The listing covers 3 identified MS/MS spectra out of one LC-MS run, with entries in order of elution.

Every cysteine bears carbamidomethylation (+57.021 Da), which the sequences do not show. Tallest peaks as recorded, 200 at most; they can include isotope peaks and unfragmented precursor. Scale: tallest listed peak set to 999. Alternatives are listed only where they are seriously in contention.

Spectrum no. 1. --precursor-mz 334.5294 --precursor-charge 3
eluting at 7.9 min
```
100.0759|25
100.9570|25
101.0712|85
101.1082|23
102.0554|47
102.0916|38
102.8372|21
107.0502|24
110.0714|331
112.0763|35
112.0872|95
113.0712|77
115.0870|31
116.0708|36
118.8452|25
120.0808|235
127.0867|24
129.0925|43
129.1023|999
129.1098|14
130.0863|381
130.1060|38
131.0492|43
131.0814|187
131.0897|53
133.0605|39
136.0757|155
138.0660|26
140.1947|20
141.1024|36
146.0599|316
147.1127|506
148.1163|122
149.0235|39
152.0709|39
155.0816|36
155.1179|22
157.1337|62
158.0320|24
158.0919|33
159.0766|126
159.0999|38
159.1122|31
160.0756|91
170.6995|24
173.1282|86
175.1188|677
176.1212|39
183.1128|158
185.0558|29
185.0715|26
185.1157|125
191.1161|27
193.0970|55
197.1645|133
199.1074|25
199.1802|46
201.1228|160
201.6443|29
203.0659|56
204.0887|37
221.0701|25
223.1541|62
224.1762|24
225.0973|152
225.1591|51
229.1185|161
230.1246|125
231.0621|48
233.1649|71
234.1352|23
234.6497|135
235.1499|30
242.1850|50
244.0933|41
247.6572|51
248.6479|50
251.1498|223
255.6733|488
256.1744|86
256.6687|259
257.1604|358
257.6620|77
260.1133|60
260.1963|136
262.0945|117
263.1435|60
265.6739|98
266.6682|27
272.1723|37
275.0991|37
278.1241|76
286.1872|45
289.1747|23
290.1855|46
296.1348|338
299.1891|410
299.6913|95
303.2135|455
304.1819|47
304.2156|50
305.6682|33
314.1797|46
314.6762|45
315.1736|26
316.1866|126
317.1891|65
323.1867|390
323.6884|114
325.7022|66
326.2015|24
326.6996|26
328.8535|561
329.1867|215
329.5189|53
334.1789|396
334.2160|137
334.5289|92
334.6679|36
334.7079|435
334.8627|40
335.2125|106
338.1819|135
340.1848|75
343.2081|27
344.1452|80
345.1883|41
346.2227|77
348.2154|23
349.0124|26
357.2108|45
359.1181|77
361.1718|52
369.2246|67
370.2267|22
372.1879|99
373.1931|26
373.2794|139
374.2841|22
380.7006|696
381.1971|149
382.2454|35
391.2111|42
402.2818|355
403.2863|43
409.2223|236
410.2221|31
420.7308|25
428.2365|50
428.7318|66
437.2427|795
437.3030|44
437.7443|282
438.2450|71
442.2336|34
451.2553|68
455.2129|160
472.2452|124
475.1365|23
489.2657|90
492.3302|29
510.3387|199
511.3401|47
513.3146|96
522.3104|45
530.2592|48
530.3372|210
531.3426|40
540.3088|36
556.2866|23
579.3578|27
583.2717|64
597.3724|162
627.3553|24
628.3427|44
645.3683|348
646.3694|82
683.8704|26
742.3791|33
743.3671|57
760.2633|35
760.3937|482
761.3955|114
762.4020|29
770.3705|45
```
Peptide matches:
  KLDDQVKR [confident]
Stretches of unproven order: none
Explained peaks: y7²⁺ (437.2427); y6²⁺ (380.7006); y1 (175.1188); prec-NH3³⁺ (328.8535); y6 (760.3937); y2 (303.2135); y5²⁺ (323.1867); y4-NH3²⁺ (257.1604); y3 (402.2818); y5 (645.3683); y7²⁺+i (437.7443); prec-NH3³⁺+i (329.1867); y4 (530.3372); b4-NH3 (455.2129); y5²⁺+i (323.6884); y6+i (761.3955); y6-NH3²⁺ (372.1879); y4²⁺ (265.6739); y4-NH3 (513.3146); Imm-R-NH3 (112.0872); prec³⁺ (334.5289); Imm-Q (101.0712); y5+i (646.3694); LDD internal (344.1452); y4-NH3²⁺+i (257.6620); DDQ internal (359.1181); b3-NH3 (340.1848); y7²⁺+2i (438.2450); y7-NH3²⁺ (428.7318); b5-NH3 (583.2717); y6-NH3 (743.3671); prec-NH3³⁺+2i (329.5189); b2-NH3 (225.1591); y7-H2O²⁺ (428.2365); b2 (242.1850); y2+i (304.2156); y5-H2O²⁺ (314.1797); y5-NH3²⁺ (314.6762); b3 (357.2108); y2-NH3 (286.1872); y5-NH3 (628.3427); y3+i (403.2863); prec³⁺+i (334.8627); y4+i (531.3426); y1+i (176.1212); y6-H2O (742.3791); y1-NH3 (158.0919); y3²⁺ (201.6443); y6+2i (762.4020); b2-H2O (224.1762); y5-H2O (627.3553); a1 (101.1082)

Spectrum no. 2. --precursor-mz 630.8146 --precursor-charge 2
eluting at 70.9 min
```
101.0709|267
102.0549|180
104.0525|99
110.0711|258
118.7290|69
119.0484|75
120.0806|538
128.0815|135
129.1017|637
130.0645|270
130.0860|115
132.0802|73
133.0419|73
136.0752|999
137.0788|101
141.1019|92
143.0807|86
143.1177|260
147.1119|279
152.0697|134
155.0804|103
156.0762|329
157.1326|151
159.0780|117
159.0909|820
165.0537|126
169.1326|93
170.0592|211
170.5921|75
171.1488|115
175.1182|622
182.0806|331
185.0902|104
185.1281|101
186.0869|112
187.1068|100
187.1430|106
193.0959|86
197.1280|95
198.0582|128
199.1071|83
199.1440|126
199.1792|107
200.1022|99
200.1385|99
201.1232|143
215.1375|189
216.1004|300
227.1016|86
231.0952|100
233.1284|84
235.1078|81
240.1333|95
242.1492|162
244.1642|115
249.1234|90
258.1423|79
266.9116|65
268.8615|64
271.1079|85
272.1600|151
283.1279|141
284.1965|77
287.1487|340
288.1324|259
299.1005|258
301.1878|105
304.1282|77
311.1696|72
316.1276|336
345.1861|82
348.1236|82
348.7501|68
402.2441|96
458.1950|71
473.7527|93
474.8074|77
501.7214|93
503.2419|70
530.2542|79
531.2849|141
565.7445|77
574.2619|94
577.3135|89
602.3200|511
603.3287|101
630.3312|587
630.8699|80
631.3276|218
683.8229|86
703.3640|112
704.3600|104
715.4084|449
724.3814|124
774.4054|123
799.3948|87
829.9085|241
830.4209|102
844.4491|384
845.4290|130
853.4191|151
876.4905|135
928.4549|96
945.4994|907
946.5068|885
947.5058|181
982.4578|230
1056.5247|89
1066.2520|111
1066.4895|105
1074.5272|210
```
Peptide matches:
  WETEIAENLR [confident]
Stretches of unproven order: N8-L9
Explained peaks: y8 (945.4994); y8+i (946.5068); Imm-W (159.0909); y1 (175.1182); y5 (602.3200); y6 (715.4084); y7 (844.4491); b2 (316.1276); a2 (288.1324); y9 (1074.5272); y8+2i (947.5058); Imm-E (102.0549); y4 (531.2849); y5+i (603.3287); y8-NH3 (928.4549); y3 (402.2441); y9-H2O (1056.5247)

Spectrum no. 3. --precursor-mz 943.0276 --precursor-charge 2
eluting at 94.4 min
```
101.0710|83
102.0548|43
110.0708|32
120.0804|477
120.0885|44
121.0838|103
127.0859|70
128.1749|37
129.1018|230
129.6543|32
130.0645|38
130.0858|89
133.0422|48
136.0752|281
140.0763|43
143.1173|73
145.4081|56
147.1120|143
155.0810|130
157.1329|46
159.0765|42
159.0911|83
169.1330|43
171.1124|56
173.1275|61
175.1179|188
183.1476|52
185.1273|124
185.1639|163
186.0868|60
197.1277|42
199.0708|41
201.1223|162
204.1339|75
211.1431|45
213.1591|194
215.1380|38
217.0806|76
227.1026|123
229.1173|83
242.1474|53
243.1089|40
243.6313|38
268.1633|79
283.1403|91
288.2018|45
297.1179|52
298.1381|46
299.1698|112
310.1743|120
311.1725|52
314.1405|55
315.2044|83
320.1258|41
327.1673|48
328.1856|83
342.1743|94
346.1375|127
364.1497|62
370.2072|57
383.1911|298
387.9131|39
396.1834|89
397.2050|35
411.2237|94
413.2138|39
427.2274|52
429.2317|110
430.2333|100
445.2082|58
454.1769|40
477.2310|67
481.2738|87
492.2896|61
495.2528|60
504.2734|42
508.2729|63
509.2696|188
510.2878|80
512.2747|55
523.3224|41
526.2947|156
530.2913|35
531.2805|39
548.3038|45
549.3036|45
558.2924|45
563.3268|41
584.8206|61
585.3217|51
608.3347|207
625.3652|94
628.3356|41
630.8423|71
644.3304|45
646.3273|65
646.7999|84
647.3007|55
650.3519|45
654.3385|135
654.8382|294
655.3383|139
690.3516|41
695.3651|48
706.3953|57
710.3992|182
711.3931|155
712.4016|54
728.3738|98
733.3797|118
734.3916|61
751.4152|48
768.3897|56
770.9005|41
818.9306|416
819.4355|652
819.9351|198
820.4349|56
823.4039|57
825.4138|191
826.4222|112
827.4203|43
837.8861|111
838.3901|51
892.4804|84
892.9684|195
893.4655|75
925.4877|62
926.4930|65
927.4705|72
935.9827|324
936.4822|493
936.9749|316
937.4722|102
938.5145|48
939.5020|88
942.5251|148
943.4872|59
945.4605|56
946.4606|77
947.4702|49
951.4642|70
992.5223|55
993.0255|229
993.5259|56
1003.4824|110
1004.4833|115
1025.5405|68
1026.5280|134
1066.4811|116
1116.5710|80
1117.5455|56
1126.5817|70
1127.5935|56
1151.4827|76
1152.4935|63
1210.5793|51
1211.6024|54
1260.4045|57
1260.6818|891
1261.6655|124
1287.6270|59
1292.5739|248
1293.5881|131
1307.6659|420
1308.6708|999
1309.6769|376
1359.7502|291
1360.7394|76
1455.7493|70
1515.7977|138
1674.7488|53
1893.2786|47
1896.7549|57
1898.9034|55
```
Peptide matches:
  LANAGVVPVLEATMTLTGK [fairly confident]
Stretches of unproven order: L1-A2, P8-T13, M14-T17
Explained peaks: y12 (1260.6818); y13 (1359.7502); y1-H2O (129.1018); b7-NH3 (608.3347); b6-NH3 (509.2696); b6 (526.2947); y1 (147.1120); b2 (185.1273); y7-H2O (733.3797); b3 (299.1698); b7 (625.3652); y1-NH3 (130.0858); y2 (204.1339); y12²⁺ (630.8423); b4 (370.2072); b5 (427.2274); a2 (157.1329); y6 (650.3519); Imm-E (102.0548)

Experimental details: In terms of species, the sample is from Marchantia polymorpha. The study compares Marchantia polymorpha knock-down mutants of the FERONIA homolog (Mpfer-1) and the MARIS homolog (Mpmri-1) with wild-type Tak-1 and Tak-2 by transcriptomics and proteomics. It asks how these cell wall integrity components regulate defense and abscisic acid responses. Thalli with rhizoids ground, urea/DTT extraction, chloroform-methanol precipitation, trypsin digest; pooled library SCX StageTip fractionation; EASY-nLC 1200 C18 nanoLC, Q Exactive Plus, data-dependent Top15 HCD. Sample details: run type: fraction series; material: thallus with rhizoids; pooled conditions: Tak-1, Tak-2, Mpfer-1, Mpmri-1; extract: strong cation exchange fractionation; fraction: SCX fraction 8. Proteins were subjected to digestion with trypsin. Spectra were recorded on Q Exactive Plus using HCD fragmentation.